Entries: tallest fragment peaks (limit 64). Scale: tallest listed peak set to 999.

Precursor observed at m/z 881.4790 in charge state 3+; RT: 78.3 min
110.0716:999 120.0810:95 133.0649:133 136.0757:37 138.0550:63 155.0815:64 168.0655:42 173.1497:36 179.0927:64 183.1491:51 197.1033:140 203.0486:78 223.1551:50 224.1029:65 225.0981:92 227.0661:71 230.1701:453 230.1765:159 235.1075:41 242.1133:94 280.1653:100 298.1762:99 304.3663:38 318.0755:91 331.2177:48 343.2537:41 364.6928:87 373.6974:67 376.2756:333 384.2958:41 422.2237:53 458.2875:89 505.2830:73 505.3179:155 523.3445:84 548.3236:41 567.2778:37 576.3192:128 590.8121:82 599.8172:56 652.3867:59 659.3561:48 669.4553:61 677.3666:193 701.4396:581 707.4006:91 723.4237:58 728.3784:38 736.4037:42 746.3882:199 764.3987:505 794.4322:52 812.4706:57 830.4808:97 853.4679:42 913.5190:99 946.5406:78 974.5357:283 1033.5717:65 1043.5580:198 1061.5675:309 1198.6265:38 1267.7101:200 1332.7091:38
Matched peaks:
376.2756: y1
505.3179: y2
701.4396: y4
830.4808: y5
331.2177: b1
505.2830: b3
576.3192: b4
677.3666: b5
764.3987: b6
974.5357: b8
1061.5675: b9
1198.6265: b10
599.8172: b10^2
812.4706: y5-18
913.5190: y6-64
1267.7101: y10-64
659.3561: b5-18
746.3882: b6-18
1043.5580: b9-18
590.8121: b10-18^2
548.3236: a4
736.4037: a6
946.5406: a8
1033.5717: a9
155.0815: internal PG
197.1033: internal SH-28
224.1029: internal PGS-18
225.0981: internal SH
242.1133: internal PGS
280.1653: internal SPI-18
298.1762: internal SPI
110.0716: imm H
230.1701: whole tag
Plausible peptides:
* (tmt)-TSSATSPISHLPGSLM(ox)EPVEK(tmt): 90%
* (tmt)-TSSATSPISHLP(ox)GSLMEPVEK(tmt): 5%
The fragments leave the site open.
Monoisotopic mass: 2641.4039 Da; Matched intensity: 75%; Bond coverage: 12 of 20; Protein's organism: Homo sapiens; Stretches of unproven order: P7-I8, L11-M16, P18-V19

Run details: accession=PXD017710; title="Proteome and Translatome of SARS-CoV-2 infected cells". This one is from Homo sapiens. Conditions of this sample: run type: fraction series; material: cells; fraction: 7. The digesting enzyme was trypsin. Spectra were acquired by HCD fragmentation; the instrument was Q Exactive HF.